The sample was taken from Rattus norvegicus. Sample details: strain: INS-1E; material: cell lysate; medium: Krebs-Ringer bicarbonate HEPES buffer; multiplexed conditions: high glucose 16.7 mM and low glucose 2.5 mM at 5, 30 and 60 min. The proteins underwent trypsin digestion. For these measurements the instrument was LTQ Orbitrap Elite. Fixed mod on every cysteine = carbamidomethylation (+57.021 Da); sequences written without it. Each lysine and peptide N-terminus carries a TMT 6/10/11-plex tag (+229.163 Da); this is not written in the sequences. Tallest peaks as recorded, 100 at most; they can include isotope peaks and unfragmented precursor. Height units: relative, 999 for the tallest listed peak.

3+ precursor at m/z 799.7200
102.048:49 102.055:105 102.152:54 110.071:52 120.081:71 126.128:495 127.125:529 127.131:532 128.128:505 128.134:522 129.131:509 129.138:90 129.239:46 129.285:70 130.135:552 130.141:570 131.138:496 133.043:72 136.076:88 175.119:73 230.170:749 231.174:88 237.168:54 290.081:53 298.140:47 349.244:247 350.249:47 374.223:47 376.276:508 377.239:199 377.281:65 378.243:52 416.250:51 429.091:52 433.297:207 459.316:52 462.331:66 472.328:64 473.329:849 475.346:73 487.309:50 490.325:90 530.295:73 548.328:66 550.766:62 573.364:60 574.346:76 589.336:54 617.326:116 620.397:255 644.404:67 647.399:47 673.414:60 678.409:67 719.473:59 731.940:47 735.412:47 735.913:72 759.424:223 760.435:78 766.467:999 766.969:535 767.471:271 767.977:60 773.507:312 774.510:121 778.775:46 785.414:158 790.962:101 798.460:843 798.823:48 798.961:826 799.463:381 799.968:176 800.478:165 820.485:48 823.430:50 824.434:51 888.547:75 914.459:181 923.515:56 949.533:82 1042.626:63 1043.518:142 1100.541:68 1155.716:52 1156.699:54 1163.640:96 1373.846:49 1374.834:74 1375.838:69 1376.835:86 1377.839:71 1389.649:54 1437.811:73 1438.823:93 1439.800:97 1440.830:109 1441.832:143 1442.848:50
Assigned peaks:
- imm. E, 102.055
- imm. F, 120.081
- reporter ion, 126.128
- reporter ion, 127.125
- reporter ion, 127.131
- reporter ion, 128.128
- reporter ion, 128.134
- reporter ion, 129.131
- reporter ion, 129.138
- reporter ion, 130.135
- reporter ion, 130.141
- reporter ion, 131.138
- imm. C(cam), 133.043
- intact tag, 230.170
- intact tag M+1, 231.174
- y2^2+, 237.168
- internal PAE, 298.140
- y1, 376.276
- y1 M+1, 377.281
- b1, 416.250
- y2, 473.329
- b2, 530.295
- a3, 589.336
- b3, 617.326
- y3, 620.397
- y4, 719.473
- b5, 785.414
- b6, 914.459
Possible identities: {"WNSPAEEGSSDCEVFPK": "99%"}
PTMs: only the fixed ones; Error: +0.9 ppm; Explained intensity: 47%; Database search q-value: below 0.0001; From protein: Heat shock 70 kDa protein 4 (Hspa4, O88600); Protein's organism: Rattus norvegicus; Neutral mass: 2396.138 Da